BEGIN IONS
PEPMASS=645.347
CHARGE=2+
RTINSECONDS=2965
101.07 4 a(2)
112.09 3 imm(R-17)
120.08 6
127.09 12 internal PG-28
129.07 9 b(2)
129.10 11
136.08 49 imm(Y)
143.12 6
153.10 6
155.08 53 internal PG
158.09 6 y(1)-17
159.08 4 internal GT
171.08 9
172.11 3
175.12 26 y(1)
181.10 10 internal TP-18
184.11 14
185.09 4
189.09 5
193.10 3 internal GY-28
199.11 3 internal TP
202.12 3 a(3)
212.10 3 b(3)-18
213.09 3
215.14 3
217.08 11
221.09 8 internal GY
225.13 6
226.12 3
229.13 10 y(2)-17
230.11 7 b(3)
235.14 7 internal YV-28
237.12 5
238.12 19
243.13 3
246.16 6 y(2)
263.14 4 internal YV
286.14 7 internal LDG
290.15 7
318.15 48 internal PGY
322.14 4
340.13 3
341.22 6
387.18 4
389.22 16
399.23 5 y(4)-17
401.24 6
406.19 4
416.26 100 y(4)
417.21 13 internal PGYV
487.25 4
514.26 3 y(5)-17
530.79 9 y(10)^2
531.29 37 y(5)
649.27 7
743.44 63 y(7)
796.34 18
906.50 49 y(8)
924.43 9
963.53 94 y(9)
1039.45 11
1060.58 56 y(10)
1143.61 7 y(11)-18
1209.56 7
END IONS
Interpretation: AGTPGYVLDGIAR (0.99)
Formula: C57H92N16O18
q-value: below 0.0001
Source protein: Aminopeptidase P family protein (FUT82_13130, A0A0B7GR24)
Protein positions: 435-447
Probably co-isolated: TDIETYGIDKFNEAC[+57.0215]R, 3+, precursor 644.63. Ions: b(2) 217.08, y(3) 406.19, y(5) 649.27, y(6) 796.34, y(10) 1209.56

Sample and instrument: Recorded for this sample: material: cell pellet. For digestion, trypsin was used. Instrument | Q Exactive.